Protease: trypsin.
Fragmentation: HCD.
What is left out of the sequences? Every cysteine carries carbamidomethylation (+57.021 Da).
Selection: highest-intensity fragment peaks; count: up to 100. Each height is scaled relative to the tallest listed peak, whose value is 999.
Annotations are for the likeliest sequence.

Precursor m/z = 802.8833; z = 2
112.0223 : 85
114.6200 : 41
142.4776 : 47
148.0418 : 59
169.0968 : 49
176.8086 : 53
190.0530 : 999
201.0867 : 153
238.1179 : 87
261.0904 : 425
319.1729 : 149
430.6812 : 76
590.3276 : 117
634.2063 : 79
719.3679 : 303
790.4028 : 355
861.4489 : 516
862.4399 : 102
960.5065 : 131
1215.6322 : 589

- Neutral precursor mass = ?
  1603.752 Da, obtained as 2 × (m/z − 1.00728).

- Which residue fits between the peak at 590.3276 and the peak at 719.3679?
  The difference is 129.0403, which corresponds to glutamate (E), residue mass 129.0426.

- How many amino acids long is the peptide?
  Length: 16 residues.

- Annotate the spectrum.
  169.0968 -> internal PA | 190.0530 -> b1 | 201.0867 -> internal AE | 261.0904 -> b2 | 319.1729 -> y3 | 590.3276 -> y6 | 719.3679 -> y7 | 790.4028 -> y8 | 861.4489 -> y9 | 960.5065 -> y10 | 1215.6322 -> y13

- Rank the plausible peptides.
  1. [Acetyl]-M[Oxidation]AEPASVAAESLAGSR (0.99)

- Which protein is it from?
  Exosome complex component RRP40 (EXOSC3, Q9NQT5), residues 1 to 16.

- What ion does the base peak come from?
  For m/z 190.0530, the assignment is b1: the first residue (M), charge 1+.

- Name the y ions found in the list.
  y3, y6, y7, y8, y9, y10 and y13.

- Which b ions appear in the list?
  b1 and b2.